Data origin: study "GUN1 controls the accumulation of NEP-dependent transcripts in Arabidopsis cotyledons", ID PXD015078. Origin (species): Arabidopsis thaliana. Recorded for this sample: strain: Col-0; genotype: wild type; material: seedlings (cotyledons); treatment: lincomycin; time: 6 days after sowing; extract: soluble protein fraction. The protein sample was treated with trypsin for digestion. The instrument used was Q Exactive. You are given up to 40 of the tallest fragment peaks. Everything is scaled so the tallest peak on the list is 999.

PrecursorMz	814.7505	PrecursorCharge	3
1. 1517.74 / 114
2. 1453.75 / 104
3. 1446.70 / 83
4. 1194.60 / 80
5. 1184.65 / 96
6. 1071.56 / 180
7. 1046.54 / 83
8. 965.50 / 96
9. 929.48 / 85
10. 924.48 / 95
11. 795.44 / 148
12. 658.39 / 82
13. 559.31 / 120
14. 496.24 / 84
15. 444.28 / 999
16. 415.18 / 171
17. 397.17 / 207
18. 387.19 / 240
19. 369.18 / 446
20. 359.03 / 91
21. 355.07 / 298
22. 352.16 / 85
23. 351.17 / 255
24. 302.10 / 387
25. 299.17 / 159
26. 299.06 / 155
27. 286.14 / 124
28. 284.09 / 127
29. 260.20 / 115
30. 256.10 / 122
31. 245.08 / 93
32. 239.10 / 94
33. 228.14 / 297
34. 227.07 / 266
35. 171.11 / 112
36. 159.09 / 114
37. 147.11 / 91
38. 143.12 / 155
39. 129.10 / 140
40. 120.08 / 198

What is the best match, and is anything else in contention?
EDGIVAGVALADM(+15.99)IFEHVDPSLK, secure, 99%

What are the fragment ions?
444.28 y4, 302.10 b3, 228.14 internal VAG, 227.07 b2-H2O, 387.19 a4, 397.17 b4-H2O, 120.08 imm. F, 1071.56 y9, 415.18 b4, 299.17 internal AGVA, 143.12 internal GI-CO, 795.44 y7, 129.10 y1-H2O, 284.09 b3-H2O, 286.14 internal DGI, 559.31 y5, 260.20 y2, 1517.74 y13, 171.11 internal GI, 1453.75 y13-CH4SO, 1184.65 y10, 924.48 y8, 245.08 b2, 147.11 y1, 352.16 internal HVD, 929.48 y17 2+, 496.24 b5-H2O, 1446.70 y12, 658.39 y6, 1194.60 b13-CH4SO

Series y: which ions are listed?
y1, y2, y4, y5, y6, y7, y8, y9, y10, y12, y13 and y17.